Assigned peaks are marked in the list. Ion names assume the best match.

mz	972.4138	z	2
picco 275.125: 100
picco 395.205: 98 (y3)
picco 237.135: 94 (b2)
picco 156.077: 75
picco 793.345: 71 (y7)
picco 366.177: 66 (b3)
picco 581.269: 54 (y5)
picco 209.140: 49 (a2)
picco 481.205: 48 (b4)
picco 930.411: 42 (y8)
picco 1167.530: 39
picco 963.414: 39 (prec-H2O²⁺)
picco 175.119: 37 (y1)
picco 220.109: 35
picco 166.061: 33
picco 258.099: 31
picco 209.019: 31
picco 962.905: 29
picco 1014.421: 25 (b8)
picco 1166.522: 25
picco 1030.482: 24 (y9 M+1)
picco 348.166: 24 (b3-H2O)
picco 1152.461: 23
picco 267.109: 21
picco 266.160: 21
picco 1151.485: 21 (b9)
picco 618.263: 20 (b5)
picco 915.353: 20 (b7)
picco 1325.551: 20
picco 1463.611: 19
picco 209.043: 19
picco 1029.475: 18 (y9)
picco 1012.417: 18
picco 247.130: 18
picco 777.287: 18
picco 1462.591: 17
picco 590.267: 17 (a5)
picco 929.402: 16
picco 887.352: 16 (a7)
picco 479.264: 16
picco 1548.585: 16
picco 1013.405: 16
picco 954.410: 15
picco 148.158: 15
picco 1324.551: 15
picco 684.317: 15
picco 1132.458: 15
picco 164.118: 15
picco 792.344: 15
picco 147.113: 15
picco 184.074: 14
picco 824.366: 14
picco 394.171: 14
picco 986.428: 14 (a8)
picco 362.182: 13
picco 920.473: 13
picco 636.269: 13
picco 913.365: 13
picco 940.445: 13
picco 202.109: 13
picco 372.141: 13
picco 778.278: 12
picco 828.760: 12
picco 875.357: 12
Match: HVEDHC[Carbamidomethyl]HVHPDADGYR, confident, 99%
Chemical formula: C81H114N28O27S; Calculated mass: 1942.8129 Da; Error: +0.1 ppm

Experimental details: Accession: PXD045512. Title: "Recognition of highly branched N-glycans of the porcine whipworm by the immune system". Taxon: Trichuris suis. The digestion used trypsin. Measured on Q Exactive.